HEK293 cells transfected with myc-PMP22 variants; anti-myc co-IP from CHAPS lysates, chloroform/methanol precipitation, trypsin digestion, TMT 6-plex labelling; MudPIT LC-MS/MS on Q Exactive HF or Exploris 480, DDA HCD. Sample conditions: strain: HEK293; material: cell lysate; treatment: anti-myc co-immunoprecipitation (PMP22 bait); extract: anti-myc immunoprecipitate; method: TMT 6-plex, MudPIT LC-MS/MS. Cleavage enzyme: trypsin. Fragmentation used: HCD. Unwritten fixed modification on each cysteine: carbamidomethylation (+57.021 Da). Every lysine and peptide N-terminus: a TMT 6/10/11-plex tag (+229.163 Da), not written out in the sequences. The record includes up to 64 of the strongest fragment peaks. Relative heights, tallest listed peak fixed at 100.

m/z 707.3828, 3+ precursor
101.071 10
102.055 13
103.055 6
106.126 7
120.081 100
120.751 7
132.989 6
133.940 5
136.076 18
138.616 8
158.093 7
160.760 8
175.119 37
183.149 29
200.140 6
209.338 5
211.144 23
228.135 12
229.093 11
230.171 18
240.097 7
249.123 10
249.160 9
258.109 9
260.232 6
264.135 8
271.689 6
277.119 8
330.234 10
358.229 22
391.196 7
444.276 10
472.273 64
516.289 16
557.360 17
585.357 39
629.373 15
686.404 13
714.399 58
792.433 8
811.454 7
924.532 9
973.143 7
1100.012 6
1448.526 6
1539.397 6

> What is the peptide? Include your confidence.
{"QNLEPLFEQYINNLR": "99%"}

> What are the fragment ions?
| m/z | ion |
|---|---|
| 175.119 | y1+ +R |
| 516.289 | y4+ +NNL |
| 629.373 | y5+ +I |
| 792.433 | y6+ +Y |
| 358.229 | b1+ +Q |
| 472.273 | b2+ +N |
| 585.357 | b3+ +L |
| 714.399 | b4+ +E |
| 811.454 | b5+ +P |
| 924.532 | b6+ +L |
| 158.093 | y1-NH3+ |
| 330.234 | a1+ |
| 444.276 | a2+ |
| 557.360 | a3+ |
| 686.404 | a4+ |
| 183.149 | int. PL-CO |
| 200.140 | int. NL-CO |
| 211.144 | int. PL |
| 228.135 | int. NL |
| 229.093 | int. NN |
| 240.097 | int. EQ-H2O |
| 249.123 | int. FE-CO |
| 258.109 | int. EQ |
| 277.119 | int. FE |
| 391.196 | int. YIN |
| 101.071 | Imm-Q |
| 102.055 | Imm-E |
| 120.081 | Imm-F |
| 136.076 | Imm-Y |
| 230.171 | cleaved tag |

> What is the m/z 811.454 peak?
m/z 811.454 is labelled b5+, which refers to the first 5 residues (QNLEP), charge 1+.

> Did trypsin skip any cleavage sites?
It has none.